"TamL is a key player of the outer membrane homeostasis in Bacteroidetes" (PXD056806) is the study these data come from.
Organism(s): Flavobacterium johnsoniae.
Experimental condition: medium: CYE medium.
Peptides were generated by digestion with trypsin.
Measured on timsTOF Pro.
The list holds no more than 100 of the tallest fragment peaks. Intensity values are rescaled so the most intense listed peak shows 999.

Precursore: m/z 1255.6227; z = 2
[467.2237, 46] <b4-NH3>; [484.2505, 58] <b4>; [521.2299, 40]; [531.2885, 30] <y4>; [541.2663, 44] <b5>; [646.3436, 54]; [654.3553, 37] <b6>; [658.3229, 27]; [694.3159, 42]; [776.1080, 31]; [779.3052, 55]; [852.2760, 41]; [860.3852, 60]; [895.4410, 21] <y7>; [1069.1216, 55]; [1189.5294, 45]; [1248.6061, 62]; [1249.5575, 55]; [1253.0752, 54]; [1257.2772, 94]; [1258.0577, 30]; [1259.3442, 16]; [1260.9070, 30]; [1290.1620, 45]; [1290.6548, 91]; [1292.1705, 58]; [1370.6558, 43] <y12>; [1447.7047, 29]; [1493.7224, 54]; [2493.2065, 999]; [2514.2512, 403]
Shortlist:
  QQNIGLDKENFTGGISYNWTPK [fairly confident, 90%]
Mods: none | Theoretical neutral mass: 2509.2238 Da | Error: +2.8 ppm | Backbone bonds with an ion: 6 of 21 | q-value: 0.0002